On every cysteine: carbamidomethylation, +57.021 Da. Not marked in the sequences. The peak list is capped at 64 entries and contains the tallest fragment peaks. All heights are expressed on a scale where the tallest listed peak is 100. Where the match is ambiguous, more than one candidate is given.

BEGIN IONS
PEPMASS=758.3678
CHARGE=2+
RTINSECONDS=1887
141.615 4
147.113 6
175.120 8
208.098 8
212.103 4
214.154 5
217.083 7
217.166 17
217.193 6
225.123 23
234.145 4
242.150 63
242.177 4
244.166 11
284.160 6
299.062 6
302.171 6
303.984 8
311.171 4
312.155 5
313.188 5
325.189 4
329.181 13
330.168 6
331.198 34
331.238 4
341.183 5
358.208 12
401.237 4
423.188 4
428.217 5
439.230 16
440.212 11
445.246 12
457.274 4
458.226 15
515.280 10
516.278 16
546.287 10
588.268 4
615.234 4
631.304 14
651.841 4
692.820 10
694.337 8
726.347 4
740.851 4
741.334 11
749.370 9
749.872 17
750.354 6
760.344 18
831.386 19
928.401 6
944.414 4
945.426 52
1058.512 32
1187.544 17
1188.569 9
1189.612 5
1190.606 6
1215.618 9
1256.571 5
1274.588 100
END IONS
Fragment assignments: 1274.59 = y12 | 242.15 = b2 | 945.43 = y9 | 331.20 = y3 | 1058.51 = y10 | 225.12 = b2-NH3 | 831.39 = y8 | 760.34 = y7 | 1187.54 = y11 | 516.28 = y5 | 458.23 = b4 | 631.30 = y6 | 329.18 = b3 | 440.21 = b4-H2O | 692.82 = y13-H2O(2+) | 749.37 = prec-H2O(2+) | 217.08 = SE internal | 147.11 = y1 | 330.17 = SEI internal | 928.40 = y9-NH3 | 214.15 = a2 | 313.19 = y3-H2O | 428.22 = y4-NH3 | 312.16 = b3-NH3 | 1256.57 = y12-H2O | 234.15 = y2 | 212.10 = NP internal | 311.17 = b3-H2O
Candidates: {"LQSEINAEDANPSK": "very strong, 99%"}
Modified residues: none
Monoisotopic mass: 1514.7213 Da
Mass error: -0.1 ppm
Measured neutral mass: 1514.721 Da

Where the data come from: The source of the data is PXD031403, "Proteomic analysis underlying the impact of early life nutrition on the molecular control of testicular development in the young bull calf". Species of origin: Bos taurus. Recorded for this sample: material: testes parenchyma. The digesting enzyme was trypsin. The fragmentation method was HCD, and the measurements were made on Q Exactive.